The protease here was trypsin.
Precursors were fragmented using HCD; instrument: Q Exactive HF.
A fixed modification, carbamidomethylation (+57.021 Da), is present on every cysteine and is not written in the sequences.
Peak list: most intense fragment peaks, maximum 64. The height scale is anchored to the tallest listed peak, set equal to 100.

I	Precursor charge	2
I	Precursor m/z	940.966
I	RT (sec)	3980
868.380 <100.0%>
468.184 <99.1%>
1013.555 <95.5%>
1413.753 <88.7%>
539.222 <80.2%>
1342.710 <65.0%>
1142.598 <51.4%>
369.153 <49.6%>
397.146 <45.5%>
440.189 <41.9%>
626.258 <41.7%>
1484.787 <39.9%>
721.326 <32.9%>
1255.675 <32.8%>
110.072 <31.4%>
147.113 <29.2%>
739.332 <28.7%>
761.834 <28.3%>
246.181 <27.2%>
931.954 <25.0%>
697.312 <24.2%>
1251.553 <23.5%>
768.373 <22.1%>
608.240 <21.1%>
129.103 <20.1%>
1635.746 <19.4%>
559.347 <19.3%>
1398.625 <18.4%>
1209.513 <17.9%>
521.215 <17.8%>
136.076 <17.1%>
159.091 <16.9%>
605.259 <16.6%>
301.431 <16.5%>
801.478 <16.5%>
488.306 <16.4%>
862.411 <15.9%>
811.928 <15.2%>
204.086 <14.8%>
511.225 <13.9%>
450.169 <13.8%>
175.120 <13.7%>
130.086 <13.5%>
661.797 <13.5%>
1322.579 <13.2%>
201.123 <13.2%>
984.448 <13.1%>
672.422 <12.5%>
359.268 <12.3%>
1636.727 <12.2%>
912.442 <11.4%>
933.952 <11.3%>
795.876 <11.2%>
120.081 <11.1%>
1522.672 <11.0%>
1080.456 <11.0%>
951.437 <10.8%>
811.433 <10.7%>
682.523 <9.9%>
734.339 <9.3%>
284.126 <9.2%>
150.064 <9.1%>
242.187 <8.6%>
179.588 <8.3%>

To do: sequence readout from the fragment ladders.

The precursor has m/z 940.966 and charge 2+, which gives a neutral mass of 1879.917 Da.

y ions: C-terminus first, starting mass water plus a proton (19.018):
y1 147.113: +128.095 = K
y2 246.181: +99.068 = V
y3 359.268: +113.087 = L/I
y4 488.306: +129.038 = E
y5 559.347: +71.041 = A
y6 672.422: +113.075 = L/I
y7 801.478: +129.056 = E
y9 1013.555: +212.077 = a gap, perhaps D + P
y10 1142.598: +129.043 = E
y11 1255.675: +113.077 = L/I
y12 1342.710: +87.035 = S
y13 1413.753: +71.043 = A
y14 1484.787: +71.034 = A
How far from the last y ion to MH+? 396.14 = an unassigned stretch

The b series goes from the N-terminus, and its starting value is a proton (1.007):
b ion 397.146: +396.139 = an unassigned stretch
b ion 468.184: +71.038 = A
b ion 539.222: +71.038 = A
b ion 626.258: +87.036 = S
b ion 739.332: +113.074 = L/I
b ion 868.380: +129.048 = E
b ion 1080.456: +212.076 = a gap, perhaps D + P
b ion 1209.513: +129.057 = E
b ion 1322.579: +113.066 = L/I
b ion 1522.672: +200.093 = a gap, perhaps A + E
b ion 1635.746: +113.074 = L/I
Between the last b ion and the whole peptide (MH+ - H2O): 227.17 = a gap, perhaps K + V

Result: {396.139}AASLE{212.076}ELAELVK, incomplete where a mass is shown. Each L may be isoleucine.

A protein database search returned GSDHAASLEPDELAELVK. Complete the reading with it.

Gap 396.139 -> GSDH (396.139)
Gap 212.076 -> PD (212.080)
Its calculated mass is 1879.916 Da, and the precursor gives 1879.917.

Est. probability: 0.99
Assignments: {"b9": 868.380, "b5": 468.184, "y9": 1013.555, "y13": 1413.753, "b6": 539.222, "y12": 1342.710, "y10": 1142.598, "a4": 369.153, "b4": 397.146, "a5": 440.189, "b7": 626.258, "y14": 1484.787, "b8-H2O": 721.326, "y11": 1255.675, "imm. H": 110.072, "y1": 147.113, "b8": 739.332, "b15²⁺": 761.834, "y2": 246.181, "prec-H2O²⁺": 931.954, "b14²⁺": 697.312, "b7-H2O": 608.240, "y1-H2O": 129.103, "b16": 1635.746, "y5": 559.347, "b12": 1209.513, "b6-H2O": 521.215, "b12²⁺": 605.259, "y7": 801.478, "y4": 488.306, "y15²⁺ isotope": 811.928, "a6": 511.225, "b5-H2O": 450.169, "y1-NH3": 130.086, "b13²⁺": 661.797, "b13": 1322.579, "int SL": 201.123, "y6": 672.422, "y3": 359.268, "y17²⁺": 912.442, "b15": 1522.672, "b11": 1080.456, "y15²⁺": 811.433}